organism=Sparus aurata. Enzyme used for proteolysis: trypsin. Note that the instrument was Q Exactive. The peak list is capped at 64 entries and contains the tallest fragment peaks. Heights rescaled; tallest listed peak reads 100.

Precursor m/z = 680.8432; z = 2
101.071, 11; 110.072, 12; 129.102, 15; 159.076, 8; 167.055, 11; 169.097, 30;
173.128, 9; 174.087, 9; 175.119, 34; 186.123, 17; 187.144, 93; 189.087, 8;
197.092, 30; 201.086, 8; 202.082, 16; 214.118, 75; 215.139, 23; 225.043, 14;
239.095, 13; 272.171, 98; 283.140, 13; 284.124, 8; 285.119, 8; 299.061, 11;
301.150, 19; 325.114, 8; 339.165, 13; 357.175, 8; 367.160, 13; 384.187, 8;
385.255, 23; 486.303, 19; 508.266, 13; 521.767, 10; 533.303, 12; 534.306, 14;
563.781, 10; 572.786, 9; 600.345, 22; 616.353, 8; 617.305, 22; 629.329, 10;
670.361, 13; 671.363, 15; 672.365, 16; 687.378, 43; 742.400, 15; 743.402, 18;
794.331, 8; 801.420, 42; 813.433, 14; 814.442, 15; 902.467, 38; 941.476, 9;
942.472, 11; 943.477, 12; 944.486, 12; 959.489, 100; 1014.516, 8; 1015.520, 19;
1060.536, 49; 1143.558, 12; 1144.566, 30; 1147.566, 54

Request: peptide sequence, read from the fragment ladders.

For the precursor at m/z 680.8432 in charge state 2+, the neutral mass is 1359.672 Da.

With water plus a proton (19.018) as the starting point, the y ladder from the C-terminus reads:
y1 175.119: +156.101 = R
y2 272.171: +97.052 = P
y3 385.255: +113.084 = L/I
y4 486.303: +101.048 = T
y5 600.345: +114.042 = N
y6 687.378: +87.033 = S
y7 801.420: +114.042 = N
y8 902.467: +101.047 = T
y9 959.489: +57.022 = G
y10 1060.536: +101.047 = T
y11 1147.566: +87.030 = S
Mass difference, last y ion to MH+: 213.11 = maybe G + R, or N + V; order not shown

b ions read from the N-terminal end; the starting point is a proton (1.007):
b2 214.118: +213.111 = maybe G + R, or N + V; order not shown
b3 301.150: +87.032 = S

Result: (213.111 Da)STGTNSNTLPR, incomplete where a mass is shown. Mass does not tell L from I, so L stands for either.

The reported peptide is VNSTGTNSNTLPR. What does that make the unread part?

VN weighs 213.111, for the gap of 213.111.
Calculated mass 1359.674 Da; observed 1359.672 Da.

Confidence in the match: near certain
Explained peaks: internal TG = 159.076, internal NS-28 = 174.087, y1 = 175.119, a2 = 186.123, internal TL-28 = 187.144, internal ST = 189.087, b2-17 = 197.092, internal NS = 202.082, b2 = 214.118, internal TL = 215.139, y2 = 272.171, b3-18 = 283.140, b3-17 = 284.124, b3 = 301.150, b4-18 = 384.187, y3 = 385.255, y4 = 486.303, y10-18^2+ = 521.767, y5 = 600.345, y6 = 687.378, y7 = 801.420, y8 = 902.467, y9-18 = 941.476, y9-18 M+1 = 942.472, y9-18 M+2 = 943.477, y9-18 M+3 = 944.486, y9 = 959.489, y10 = 1060.536, y11 = 1147.566